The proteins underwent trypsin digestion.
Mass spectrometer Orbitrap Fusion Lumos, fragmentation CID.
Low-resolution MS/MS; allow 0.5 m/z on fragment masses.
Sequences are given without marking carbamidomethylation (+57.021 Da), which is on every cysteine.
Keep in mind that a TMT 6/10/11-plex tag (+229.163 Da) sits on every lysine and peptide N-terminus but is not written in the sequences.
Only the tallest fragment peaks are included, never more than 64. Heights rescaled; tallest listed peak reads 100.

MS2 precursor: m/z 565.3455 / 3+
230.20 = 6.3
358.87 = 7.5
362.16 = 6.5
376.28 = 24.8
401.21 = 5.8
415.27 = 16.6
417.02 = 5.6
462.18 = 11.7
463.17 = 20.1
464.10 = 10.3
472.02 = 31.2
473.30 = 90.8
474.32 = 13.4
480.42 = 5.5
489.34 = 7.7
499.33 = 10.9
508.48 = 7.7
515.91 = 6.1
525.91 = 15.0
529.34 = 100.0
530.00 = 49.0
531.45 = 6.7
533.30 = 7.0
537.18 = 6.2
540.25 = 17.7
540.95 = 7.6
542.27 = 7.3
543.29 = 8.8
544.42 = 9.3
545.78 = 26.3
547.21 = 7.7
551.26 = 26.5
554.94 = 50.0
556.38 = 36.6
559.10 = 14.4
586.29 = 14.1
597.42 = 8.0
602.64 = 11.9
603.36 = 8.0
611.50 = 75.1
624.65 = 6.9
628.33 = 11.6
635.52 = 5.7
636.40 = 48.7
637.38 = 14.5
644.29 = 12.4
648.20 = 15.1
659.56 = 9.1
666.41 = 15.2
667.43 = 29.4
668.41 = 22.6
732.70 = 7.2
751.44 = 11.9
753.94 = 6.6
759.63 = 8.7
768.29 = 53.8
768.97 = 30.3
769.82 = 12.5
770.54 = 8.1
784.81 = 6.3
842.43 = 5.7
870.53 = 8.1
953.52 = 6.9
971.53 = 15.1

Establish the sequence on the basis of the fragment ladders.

Converting the precursor at m/z 565.3455 (3+) to neutral mass gives 1693.015 Da.

Reading the y ions from the C-terminus, with water plus a proton (19.018) as the start:
y1 376.28: +357.26 = K(+229.16)
y2 473.30: +97.02 = P
y3 586.29: +112.99 = L/I
Remainder from the last y ion to MH+: 1107.73 = an unresolved gap

b fragments, read from the N-terminus, starting with one proton (1.007):
b? 529.34: +528.33 = a gap that fits L/I + W, after taking off the terminal +229.16 (order open)
b? 644.29: +114.95 = D
b? 870.53: +226.24 = a gap that fits E + P, or L/I + L/I (order open)
b? 971.53: +101.00 = T

Joining the ladders at b 971.53 and y 586.29: 137.21 = H

These singly charged ions give only part of the sequence: {528.33}D{226.24}THLPK. Leu and Ile weigh the same, so both are written L.

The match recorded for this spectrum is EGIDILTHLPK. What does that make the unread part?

528.33 Da is (+229.16)-EGI, whose residues add up to 528.311.
226.24 Da is IL, whose residues add up to 226.168.
Whole peptide: calculated 1693.018 Da, measured 1693.015.

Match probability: 99%
Fragment assignments:
529.34: b3
473.30: y2
611.50: b9^2
554.94: b8^2
545.78: b8-H2O^2
376.28: y1
971.53: b7
525.91: y7^2
586.29: y3
474.32: y2 isotope
644.29: b4
870.53: b6
953.52: b7-H2O
362.16: y4^2